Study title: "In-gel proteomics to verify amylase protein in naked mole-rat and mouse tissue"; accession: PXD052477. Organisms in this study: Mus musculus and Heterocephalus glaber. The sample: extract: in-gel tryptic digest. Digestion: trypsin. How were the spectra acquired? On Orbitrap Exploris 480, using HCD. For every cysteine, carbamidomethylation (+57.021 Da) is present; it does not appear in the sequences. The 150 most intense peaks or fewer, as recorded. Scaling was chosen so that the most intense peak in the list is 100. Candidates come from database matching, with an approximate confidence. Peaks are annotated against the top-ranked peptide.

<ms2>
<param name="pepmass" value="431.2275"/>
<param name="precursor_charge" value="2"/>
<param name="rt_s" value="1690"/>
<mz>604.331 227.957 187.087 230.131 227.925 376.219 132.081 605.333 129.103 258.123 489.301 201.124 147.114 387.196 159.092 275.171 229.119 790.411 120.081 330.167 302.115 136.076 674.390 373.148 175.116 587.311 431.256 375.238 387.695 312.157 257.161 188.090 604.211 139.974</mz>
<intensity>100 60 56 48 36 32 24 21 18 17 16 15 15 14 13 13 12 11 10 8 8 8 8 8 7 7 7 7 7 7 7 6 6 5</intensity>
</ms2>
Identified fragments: y5 (604.331), a2 (230.131), y3 (376.219), y5 M+1 (605.333), y1-H2O (129.103), b2 (258.123), y4 (489.301), internal-DI-CO (201.124), y1 (147.114), y6-NH3(2+) (387.196), imm(W) (159.092), y2 (275.171), internal-DI (229.119), y6 (790.411), internal-DIT (330.167), internal-WD (302.115), b3 (373.148), y5-NH3 (587.311), y6-NH3(2+) M+1 (387.695), internal-DIT-H2O (312.157), y2-H2O (257.161)
Peptide matches:
* AWDITQK (very high)
PTMs: none | Formula: C39H60N10O12 | Calculated mass: 860.4392 Da | Matched intensity: 62% | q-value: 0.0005 | Observed mass: 860.440 Da | Residues the ladder does not order: none